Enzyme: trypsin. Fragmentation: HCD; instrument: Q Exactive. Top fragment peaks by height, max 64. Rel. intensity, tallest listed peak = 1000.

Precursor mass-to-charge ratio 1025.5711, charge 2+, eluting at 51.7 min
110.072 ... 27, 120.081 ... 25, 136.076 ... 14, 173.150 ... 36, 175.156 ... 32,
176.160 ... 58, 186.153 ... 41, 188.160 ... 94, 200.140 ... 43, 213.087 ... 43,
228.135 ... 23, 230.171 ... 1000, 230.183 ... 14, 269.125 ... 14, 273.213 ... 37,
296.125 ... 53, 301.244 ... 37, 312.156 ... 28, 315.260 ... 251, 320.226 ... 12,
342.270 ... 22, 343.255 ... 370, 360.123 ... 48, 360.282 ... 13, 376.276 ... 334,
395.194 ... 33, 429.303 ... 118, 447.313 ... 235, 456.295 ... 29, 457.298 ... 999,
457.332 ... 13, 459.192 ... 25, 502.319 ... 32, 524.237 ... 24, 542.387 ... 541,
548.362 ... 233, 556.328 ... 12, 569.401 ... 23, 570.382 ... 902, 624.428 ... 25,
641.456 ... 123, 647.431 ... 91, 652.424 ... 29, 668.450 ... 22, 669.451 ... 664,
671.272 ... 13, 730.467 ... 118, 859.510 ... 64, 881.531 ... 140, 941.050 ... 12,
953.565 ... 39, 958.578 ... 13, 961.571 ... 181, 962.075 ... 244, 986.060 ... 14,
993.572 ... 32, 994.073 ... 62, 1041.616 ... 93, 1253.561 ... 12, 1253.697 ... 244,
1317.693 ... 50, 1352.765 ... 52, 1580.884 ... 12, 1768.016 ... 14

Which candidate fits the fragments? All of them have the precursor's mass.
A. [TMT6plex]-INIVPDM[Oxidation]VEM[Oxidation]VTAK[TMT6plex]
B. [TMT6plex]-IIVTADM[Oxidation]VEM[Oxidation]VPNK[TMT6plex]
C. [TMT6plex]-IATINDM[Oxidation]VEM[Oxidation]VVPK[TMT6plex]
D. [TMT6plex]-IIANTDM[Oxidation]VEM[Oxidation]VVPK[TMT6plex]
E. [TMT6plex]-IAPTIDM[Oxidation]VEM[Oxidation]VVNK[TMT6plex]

[TMT6plex]-INIVPDM[Oxidation]VEM[Oxidation]VTAK[TMT6plex], labeled A. Matched ions (b and y): 9 for A, 2 for B, 2 for C, 2 for D and 2 for E.

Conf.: 0.99
Marked peaks:
- internal NI-CO, 200.140
- internal PD, 213.087
- internal NI, 228.135
- tag ion, 230.171
- internal VPD, 312.156
- a1, 315.260
- b1, 343.255
- internal PDM[Oxidation], 360.123
- y1, 376.276
- a2, 429.303
- y2, 447.313
- b2, 457.298
- internal VPDM[Oxidation], 459.192
- a3, 542.387
- y3, 548.362
- b3, 570.382
- a4, 641.456
- y4, 647.431
- b4-NH3, 652.424
- b4, 669.451
- y5-CH4SO, 730.467
- y6-CH4SO, 859.510
- b6, 881.531
- y7-CH4SO, 958.578
- p-CH4SO++, 993.572
- p-CH4SO++ iso1, 994.073
- y10-CH4SO, 1317.693